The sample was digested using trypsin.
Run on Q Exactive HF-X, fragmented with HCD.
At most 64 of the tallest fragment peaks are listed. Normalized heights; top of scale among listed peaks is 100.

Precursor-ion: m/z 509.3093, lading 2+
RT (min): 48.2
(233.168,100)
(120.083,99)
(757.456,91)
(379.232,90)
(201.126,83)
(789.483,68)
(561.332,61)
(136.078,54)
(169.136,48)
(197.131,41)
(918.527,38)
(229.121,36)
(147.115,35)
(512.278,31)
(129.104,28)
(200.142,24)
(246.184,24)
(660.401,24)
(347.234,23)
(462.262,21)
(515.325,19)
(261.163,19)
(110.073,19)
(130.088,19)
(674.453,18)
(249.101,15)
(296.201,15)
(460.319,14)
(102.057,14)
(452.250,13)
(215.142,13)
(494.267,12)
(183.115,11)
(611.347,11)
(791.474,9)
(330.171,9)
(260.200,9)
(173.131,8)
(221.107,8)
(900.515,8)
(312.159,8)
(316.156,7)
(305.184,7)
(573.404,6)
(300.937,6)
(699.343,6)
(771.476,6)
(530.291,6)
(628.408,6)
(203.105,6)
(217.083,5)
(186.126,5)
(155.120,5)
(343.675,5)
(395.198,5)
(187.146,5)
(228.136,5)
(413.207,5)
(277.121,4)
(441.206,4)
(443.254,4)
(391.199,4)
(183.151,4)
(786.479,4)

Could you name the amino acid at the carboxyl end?
Lysine [K].

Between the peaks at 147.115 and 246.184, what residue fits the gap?
The gap is 99.069, which matches valine (V), residue mass 99.068.

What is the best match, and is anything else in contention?
1. FLPVVSEVK	99%

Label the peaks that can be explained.
imm E = 102.06 | imm F = 120.08 | y1-H2O = 129.10 | y1-NH3 = 130.09 | y1 = 147.12 | internal PV-CO = 169.14 | internal PV = 197.13 | internal EV-CO = 201.13 | internal SE = 217.08 | internal EV = 229.12 | a2 = 233.17 | y2 = 246.18 | b2 = 261.16 | internal PVV = 296.20 | internal VSE = 316.16 | y7++ = 379.23 | y4 = 462.26 | internal PVVSE = 512.28 | y5 = 561.33 | internal PVVSEV = 611.35 | y6 = 660.40 | y7 = 757.46